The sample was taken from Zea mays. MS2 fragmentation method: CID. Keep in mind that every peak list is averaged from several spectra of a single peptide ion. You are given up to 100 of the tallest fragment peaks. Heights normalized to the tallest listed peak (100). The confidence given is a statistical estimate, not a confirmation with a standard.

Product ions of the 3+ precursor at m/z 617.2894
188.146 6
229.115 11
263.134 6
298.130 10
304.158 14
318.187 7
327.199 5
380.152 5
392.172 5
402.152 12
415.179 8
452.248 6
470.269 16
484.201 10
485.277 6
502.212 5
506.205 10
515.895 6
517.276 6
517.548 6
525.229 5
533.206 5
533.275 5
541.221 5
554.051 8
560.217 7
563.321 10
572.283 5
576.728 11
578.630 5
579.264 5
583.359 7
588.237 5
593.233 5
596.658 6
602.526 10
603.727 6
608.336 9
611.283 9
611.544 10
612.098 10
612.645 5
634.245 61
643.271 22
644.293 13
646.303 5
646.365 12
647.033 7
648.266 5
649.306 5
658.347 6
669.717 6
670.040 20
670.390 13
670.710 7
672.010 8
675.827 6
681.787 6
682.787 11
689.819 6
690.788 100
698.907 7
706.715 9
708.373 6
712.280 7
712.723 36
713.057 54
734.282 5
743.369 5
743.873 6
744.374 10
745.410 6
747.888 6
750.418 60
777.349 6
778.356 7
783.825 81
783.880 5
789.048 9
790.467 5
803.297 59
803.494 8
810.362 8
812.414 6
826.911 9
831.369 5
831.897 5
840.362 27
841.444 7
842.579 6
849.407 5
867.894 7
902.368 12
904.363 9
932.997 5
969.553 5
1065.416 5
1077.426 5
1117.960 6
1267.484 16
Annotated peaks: y2 +ER 304.158, y4 +SD 506.205, y5 +H 643.271, y6 +C(+57.02) 803.297, y6²⁺ 402.152, y7 +V 902.368, y8 +Y 1065.416, y9²⁺ +S 576.728, y10 +D 1267.484, y10²⁺ 634.245, y11²⁺ +I 690.788, y12²⁺ +W 783.825, y13²⁺ +L 840.362, b4 470.269, b5 +I 583.359, y11-H2O²⁺ 681.787, y13-H2O²⁺ 831.369, parent-H2O³⁺ 611.283, internal ID 229.115, internal YV 263.134, internal YVC(+57.02)H 560.217
Matches:
1. GLLWIDSYVC(+57.02)HSDER, probability 99%
Modifications: carbamidomethylation on C10
Molecular formula: C81H120N22O26S
Calculated monoisotopic mass: 1848.8465 Da
Backbone bonds with an ion: 11 of 14
Order not shown by the fragments: G1-L2, S12-D13, E14-R15